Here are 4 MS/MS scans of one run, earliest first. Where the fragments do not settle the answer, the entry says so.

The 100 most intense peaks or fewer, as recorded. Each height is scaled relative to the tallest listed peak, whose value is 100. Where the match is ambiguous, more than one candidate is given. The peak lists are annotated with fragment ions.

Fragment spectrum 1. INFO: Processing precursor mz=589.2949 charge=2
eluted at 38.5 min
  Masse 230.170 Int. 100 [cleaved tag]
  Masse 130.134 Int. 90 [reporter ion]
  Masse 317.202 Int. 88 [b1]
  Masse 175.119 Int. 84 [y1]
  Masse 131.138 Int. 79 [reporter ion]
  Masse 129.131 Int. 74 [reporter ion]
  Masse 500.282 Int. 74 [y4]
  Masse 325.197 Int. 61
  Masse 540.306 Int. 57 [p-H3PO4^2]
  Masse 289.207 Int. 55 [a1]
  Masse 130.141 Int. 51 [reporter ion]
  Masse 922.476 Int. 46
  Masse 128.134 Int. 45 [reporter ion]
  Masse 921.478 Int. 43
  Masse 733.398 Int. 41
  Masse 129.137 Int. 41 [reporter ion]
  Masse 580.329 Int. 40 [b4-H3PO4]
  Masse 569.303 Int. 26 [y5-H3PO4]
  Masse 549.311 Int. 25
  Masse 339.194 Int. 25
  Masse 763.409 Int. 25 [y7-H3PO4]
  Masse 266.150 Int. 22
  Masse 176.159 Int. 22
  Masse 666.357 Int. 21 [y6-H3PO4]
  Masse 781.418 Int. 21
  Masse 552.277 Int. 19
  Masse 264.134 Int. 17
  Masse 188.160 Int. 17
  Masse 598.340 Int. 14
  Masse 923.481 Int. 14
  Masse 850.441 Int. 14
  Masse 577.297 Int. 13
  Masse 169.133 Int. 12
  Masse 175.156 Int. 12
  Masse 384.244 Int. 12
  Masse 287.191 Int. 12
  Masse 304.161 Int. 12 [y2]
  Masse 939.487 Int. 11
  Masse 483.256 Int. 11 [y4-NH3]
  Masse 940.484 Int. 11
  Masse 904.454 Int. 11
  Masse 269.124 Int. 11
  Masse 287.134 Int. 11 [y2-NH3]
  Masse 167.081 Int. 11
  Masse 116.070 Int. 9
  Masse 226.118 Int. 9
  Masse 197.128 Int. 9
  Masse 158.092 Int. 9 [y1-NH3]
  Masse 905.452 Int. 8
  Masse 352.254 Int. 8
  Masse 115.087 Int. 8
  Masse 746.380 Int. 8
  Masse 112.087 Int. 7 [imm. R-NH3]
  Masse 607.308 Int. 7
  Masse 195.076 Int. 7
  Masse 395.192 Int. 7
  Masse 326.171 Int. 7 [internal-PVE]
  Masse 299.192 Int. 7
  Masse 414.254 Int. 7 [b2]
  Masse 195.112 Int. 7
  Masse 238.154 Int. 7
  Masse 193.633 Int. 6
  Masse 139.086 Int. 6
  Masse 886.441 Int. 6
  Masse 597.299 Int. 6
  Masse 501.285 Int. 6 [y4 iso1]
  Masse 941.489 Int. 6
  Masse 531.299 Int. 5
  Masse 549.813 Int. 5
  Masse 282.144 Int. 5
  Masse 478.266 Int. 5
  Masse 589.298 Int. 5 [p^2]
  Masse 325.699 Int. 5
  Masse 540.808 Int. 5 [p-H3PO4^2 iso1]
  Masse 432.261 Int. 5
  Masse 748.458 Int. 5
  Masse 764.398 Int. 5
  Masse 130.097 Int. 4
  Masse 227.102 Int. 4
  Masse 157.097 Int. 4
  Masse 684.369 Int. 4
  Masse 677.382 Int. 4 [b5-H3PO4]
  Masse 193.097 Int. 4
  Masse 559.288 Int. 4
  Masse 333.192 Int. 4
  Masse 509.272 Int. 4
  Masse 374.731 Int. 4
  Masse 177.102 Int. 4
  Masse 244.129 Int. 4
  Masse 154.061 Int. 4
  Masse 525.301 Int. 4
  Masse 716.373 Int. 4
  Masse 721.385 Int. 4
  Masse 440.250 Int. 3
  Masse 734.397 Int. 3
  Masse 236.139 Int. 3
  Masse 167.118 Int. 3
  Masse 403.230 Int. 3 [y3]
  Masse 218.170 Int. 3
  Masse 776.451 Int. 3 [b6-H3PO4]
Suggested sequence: [TMT6plex]-SPPS[Phospho]PVER (99%)
Mods: a TMT 6/10/11-plex tag on the N-terminus and phosphorylation on S4; Precursor neutral mass: 1176.575 Da; Stretches of unproven order: P3-S4

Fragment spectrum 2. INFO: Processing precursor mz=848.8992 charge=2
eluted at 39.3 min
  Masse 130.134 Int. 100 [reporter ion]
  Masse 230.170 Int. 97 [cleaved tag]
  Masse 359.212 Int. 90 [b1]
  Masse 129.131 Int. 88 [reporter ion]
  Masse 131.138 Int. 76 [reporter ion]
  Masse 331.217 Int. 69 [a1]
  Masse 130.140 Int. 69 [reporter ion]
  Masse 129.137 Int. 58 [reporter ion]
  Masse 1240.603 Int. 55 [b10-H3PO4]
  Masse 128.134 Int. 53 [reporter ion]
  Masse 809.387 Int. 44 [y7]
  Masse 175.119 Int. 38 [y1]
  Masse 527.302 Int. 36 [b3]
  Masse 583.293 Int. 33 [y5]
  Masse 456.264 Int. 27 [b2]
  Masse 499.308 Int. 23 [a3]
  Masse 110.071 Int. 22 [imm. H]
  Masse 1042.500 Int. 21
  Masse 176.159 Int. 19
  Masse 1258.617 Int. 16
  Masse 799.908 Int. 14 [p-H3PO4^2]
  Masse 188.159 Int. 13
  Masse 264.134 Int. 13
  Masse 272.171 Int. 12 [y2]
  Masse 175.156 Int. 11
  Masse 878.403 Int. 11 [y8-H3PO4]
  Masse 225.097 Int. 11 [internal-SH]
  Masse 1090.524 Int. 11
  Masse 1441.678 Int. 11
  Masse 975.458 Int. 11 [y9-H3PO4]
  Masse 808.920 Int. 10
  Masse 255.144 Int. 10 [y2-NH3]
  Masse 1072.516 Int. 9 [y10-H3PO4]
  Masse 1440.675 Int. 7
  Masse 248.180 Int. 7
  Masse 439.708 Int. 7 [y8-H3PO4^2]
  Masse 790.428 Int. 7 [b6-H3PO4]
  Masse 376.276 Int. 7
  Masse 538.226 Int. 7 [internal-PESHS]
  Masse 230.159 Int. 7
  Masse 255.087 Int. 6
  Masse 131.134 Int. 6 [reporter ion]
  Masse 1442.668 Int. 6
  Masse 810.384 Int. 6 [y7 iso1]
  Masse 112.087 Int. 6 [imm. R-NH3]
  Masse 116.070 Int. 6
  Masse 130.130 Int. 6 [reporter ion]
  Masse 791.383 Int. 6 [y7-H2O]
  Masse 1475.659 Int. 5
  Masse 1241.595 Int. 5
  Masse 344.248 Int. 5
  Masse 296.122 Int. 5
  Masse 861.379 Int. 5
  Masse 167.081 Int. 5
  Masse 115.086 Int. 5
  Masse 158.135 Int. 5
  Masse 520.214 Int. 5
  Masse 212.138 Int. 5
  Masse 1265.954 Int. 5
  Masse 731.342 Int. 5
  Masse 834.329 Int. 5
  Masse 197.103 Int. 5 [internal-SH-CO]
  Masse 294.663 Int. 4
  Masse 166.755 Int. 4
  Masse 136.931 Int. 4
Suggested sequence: [TMT6plex]-EPAPPS[Phospho]PESHSPR (99%)
Mods: a TMT 6/10/11-plex tag on the N-terminus and phosphorylation on S6; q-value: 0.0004; Precursor neutral mass: 1695.784 Da; Stretches of unproven order: P4-S6, P7-E8, S9-S11

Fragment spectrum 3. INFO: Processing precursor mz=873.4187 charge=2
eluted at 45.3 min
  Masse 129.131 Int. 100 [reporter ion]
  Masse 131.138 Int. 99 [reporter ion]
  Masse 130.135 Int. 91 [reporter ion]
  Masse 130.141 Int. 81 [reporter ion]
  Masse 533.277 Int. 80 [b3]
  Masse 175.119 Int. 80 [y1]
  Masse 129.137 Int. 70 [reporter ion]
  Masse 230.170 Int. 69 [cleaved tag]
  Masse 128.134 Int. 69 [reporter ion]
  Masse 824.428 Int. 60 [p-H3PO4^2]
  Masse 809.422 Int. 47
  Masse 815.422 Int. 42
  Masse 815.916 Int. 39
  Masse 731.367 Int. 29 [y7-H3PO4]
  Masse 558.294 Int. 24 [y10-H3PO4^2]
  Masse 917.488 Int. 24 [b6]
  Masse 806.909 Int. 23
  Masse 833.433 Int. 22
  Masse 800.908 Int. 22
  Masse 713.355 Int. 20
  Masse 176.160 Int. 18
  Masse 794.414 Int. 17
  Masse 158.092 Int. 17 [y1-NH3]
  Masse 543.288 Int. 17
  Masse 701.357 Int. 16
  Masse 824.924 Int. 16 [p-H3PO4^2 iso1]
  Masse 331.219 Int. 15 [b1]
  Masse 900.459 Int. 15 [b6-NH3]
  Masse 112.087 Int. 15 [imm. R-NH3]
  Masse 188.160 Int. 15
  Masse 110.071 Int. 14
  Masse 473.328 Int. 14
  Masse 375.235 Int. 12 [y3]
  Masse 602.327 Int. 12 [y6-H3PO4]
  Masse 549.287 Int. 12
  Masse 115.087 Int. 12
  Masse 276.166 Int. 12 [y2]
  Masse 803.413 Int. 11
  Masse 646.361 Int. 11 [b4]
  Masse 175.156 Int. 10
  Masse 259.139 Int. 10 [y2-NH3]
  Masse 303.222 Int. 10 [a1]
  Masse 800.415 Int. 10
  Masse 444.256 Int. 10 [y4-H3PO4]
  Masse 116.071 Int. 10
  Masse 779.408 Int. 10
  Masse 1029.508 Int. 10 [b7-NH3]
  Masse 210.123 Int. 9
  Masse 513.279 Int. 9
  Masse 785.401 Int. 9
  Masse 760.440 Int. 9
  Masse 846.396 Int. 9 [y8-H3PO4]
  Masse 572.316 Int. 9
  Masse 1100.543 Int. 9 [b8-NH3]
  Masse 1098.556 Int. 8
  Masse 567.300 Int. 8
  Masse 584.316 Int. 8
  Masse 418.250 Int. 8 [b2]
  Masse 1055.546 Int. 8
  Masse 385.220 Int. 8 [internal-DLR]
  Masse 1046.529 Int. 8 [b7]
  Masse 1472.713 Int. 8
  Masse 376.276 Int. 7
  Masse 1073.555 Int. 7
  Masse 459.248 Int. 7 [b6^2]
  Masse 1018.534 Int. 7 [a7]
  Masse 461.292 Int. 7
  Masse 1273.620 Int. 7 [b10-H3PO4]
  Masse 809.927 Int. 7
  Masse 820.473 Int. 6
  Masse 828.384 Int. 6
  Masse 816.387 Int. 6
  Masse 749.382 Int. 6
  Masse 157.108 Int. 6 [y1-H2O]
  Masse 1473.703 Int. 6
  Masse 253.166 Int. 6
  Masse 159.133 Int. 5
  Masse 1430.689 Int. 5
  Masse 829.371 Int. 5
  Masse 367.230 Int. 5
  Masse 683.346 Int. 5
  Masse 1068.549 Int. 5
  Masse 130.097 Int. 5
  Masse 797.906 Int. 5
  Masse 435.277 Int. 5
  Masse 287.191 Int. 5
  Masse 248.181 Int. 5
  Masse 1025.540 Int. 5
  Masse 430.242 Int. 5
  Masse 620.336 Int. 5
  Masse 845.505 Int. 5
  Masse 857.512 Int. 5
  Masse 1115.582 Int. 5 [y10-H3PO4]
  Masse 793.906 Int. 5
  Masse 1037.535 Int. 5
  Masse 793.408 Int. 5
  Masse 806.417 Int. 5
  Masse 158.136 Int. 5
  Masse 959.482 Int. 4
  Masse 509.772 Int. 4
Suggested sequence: [TMT6plex]-TSDLRDEASS[Phospho]VTR (99%)
Mods: a TMT 6/10/11-plex tag on the N-terminus and phosphorylation on S10; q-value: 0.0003; Precursor neutral mass: 1744.823 Da; Stretches of unproven order: R5-D6, A8-S10

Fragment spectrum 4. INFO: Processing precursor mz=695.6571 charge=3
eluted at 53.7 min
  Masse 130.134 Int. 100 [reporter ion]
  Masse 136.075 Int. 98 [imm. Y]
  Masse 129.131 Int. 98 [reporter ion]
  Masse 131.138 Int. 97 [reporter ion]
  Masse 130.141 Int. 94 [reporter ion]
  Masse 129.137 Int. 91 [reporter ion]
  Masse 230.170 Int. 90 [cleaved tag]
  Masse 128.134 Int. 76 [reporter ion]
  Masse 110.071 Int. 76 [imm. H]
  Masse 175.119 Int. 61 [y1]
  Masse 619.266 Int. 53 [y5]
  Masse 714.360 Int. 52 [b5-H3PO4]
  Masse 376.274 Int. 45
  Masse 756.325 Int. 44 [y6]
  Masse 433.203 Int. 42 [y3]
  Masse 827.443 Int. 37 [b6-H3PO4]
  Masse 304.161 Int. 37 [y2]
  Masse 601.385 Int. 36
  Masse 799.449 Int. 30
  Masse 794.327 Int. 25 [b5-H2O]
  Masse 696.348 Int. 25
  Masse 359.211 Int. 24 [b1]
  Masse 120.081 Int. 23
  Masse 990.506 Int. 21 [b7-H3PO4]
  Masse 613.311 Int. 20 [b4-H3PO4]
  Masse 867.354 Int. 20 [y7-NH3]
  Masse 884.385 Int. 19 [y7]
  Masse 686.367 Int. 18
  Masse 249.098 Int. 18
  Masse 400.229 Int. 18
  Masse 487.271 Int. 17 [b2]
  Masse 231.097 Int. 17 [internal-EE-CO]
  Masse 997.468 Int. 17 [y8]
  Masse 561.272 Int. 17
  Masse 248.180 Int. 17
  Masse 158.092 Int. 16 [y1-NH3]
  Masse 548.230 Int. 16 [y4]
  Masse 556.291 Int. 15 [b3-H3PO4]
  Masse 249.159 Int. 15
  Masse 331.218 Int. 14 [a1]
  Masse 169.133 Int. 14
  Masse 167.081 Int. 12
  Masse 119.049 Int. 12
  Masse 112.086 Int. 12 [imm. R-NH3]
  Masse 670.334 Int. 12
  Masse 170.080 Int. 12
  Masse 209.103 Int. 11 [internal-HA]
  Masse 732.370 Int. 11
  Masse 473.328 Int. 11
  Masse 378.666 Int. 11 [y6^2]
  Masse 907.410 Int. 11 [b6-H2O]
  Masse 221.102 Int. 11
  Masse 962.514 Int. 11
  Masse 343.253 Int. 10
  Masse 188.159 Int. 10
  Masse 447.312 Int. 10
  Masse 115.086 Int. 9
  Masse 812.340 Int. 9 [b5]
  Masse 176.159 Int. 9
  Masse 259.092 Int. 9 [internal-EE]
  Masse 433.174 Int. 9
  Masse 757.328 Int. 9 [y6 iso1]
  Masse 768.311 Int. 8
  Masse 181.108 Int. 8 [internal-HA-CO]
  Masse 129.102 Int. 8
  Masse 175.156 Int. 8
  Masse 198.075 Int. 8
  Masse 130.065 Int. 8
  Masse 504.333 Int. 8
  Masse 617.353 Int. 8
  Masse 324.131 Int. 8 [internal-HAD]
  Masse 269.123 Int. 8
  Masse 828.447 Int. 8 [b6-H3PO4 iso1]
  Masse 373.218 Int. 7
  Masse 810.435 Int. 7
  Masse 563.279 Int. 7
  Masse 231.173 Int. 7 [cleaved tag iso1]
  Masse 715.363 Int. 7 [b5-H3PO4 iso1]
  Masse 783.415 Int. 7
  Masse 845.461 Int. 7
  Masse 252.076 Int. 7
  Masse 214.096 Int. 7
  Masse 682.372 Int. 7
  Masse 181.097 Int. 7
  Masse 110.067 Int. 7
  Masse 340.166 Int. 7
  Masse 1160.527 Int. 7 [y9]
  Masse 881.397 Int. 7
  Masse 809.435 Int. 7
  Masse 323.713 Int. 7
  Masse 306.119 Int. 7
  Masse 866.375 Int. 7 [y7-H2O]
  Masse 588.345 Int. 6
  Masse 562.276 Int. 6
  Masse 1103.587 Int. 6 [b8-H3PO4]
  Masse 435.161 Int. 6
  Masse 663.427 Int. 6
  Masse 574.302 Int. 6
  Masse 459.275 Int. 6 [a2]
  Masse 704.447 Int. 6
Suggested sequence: [TMT6plex]-EQS[Phospho]GTIYLQHADEER (65%) / [TMT6plex]-EQSGT[Phospho]IYLQHADEER (30%)
Precursor neutral mass: 2083.949 Da

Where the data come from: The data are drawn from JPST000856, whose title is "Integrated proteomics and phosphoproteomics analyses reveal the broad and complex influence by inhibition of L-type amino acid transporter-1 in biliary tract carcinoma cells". This sample is of Homo sapiens origin. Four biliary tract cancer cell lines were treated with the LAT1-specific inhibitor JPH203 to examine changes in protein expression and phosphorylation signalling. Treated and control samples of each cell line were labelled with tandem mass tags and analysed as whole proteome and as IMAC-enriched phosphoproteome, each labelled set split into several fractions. Conditions of this sample: strain: KKU-100; material: biliary tract cancer cells; extract: IMAC phosphopeptide enrichment. The peptides come from proteins digested with trypsin. Which instrument? Q Exactive.